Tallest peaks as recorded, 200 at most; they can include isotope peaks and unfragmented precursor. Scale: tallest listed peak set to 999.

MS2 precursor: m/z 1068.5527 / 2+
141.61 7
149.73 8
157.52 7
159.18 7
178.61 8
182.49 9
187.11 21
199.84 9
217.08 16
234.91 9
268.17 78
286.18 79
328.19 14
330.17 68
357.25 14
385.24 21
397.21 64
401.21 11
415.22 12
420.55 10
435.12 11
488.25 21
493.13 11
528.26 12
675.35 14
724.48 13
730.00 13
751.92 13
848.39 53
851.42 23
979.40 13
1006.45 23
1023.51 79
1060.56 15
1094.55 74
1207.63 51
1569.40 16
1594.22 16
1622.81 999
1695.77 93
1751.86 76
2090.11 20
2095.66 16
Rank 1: VSVVEPGNFIAATSLYSPER
Assignment confidence: very high, 99%
Mods: none | Formula: C96H150N24O31 | Matched intensity: 73% | Bonds covered: 10 of 19 | Protein's organism: Mus musculus | Order not fixed by the main ion series: V1-S2, P6-F9, A12-T13, S14-Y16, P18-R20
Annotation: b2 at 187.11 | b3-H2O at 268.17 | b3 at 286.18 | int. VVE at 328.19 | a4 at 357.25 | b4 at 385.24 | y3 at 401.21 | int. SVVE at 415.22 | y4 at 488.25 | y7 at 851.42 | y9 at 1023.51 | y10 at 1094.55 | y11 at 1207.63 | y15 at 1622.81 | y16 at 1751.86

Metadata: Sample from Mus musculus. Recorded for this sample: material: RNA pull-down eluate from differentiated neuronal cell lysate; extract: desthiobiotinylated RNA affinity purification. Enzyme used for proteolysis: trypsin. Mass spectrometer used: Q Exactive HF. Processing: isotope clusters collapsed and converted to charge 1; other peaks left as measured.